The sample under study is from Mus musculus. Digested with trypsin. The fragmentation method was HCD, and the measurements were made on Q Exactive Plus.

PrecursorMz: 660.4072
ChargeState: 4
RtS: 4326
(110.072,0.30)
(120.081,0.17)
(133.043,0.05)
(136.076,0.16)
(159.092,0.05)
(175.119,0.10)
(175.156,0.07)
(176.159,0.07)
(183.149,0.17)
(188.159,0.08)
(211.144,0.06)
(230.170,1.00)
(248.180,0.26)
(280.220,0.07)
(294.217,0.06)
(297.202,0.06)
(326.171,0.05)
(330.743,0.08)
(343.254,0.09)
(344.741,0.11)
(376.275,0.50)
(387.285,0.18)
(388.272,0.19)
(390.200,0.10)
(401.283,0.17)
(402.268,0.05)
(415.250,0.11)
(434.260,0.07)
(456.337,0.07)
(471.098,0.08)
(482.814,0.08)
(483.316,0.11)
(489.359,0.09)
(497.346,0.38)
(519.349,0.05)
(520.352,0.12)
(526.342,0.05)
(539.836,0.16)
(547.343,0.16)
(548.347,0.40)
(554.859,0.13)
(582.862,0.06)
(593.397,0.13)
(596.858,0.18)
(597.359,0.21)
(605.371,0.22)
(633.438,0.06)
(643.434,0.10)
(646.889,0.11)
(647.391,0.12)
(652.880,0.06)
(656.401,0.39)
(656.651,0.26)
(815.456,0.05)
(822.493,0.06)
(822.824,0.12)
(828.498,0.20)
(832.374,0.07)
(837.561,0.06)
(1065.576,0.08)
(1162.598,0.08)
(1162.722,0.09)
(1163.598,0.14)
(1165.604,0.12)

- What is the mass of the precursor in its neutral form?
  From (m/z − 1.00728) × 4 we get 2637.600 Da.

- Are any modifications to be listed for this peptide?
  Yes, report a TMT 6/10/11-plex tag on the N-terminus, a TMT 6/10/11-plex tag on K1, a TMT 6/10/11-plex tag on K13 and a TMT 6/10/11-plex tag on K14.

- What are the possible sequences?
  [TMT6plex]-K[TMT6plex]TLYNNQPIDFLK[TMT6plex]K[TMT6plex]
Reliability: 0.98

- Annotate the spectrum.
  120.081 -> imm. F, 136.076 -> imm. Y, 230.170 -> whole tag, 294.217 -> b1^2, 326.171 -> int PID, 344.741 -> b2^2, 376.275 -> y1, 401.283 -> b3^2, 482.814 -> b4^2, 497.346 -> y4^2, 539.836 -> b5^2, 554.859 -> y5^2, 596.858 -> b6^2, 597.359 -> b6^2+i

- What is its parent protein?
  Bleomycin hydrolase (Blmh, Q8R016), residues 297 to 310.

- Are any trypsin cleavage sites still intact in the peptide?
  2, C-terminal to K1 and K13.

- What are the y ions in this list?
  y1, y4 and y5.

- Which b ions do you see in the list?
  b1, b2, b3, b4, b5 and b6.